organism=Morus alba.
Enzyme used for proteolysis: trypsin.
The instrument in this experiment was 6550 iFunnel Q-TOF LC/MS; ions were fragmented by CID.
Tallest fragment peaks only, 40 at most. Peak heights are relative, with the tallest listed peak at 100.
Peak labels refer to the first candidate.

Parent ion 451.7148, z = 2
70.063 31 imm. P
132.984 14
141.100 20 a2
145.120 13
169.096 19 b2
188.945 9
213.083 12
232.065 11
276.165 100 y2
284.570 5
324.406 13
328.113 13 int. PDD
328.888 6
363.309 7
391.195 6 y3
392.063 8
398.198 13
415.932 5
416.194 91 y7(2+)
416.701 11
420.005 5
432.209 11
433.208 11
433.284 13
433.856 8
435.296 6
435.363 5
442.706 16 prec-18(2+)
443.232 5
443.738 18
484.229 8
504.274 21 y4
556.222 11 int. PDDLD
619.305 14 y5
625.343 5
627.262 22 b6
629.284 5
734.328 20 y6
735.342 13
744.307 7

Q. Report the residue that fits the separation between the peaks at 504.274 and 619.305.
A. Gap of 115.031 observed, consistent with residue mass 115.027 for aspartate (D).

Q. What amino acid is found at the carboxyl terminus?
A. The residue is arginine (R).

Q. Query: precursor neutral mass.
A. Neutral mass = 2 × (m/z − 1.00728) = 901.415 Da.

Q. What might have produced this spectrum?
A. APDDLDTR
ID confidence: 0.99

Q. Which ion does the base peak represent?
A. Ion y2 is the peak at m/z 276.165: the last 2 residues (TR), charge 1+.

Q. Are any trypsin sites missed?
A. No site was missed.

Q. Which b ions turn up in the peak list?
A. b2 and b6.